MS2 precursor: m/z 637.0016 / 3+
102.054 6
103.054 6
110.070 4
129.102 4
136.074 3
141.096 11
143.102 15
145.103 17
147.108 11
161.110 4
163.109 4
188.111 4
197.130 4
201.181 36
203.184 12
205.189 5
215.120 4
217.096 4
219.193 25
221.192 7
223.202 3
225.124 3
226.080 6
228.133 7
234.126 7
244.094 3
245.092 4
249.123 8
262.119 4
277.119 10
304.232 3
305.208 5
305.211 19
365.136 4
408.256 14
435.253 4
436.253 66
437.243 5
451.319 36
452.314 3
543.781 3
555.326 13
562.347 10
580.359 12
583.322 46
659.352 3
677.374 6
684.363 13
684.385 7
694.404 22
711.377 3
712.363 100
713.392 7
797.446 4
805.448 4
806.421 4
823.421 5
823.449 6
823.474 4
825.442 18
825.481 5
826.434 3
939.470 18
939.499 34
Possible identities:
1) (itraq8)-MFEINFENEK(itraq8) (almost certain)
Formula: C72[13C]14H133N19[15N]2O25S; Theoretical neutral mass: 1907.9913 Da; Bond coverage: 9 of 9; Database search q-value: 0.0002
Assignments: immonium E = 102.054, EN-H2O internal = 226.080, IN internal = 228.133, NF-CO internal = 234.126, EN internal = 244.094, FE-CO internal = 249.123, NF internal = 262.119, FE internal = 277.119, whole tag = 305.211, a1 = 408.256, b1 = 436.253, y1 = 451.319, a2 = 555.326, y2-H2O = 562.347, y2 = 580.359, b2 = 583.322, y3-NH3 = 677.374, a3 = 684.363, y3 = 694.404, b3 = 712.363, y4-H2O = 805.448, y4-NH3 = 806.421, y4 = 823.449, b4 = 825.442, b5 = 939.499

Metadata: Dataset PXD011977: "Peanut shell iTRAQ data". The biological source of the sample is Arachis hypogaea. Sample details: run type: fraction series; material: shell; extract: high-pH reversed-phase peptide fraction; itraq channels: mixed treatment conditions. The protease used was trypsin. Spectra were acquired on TripleTOF 5600.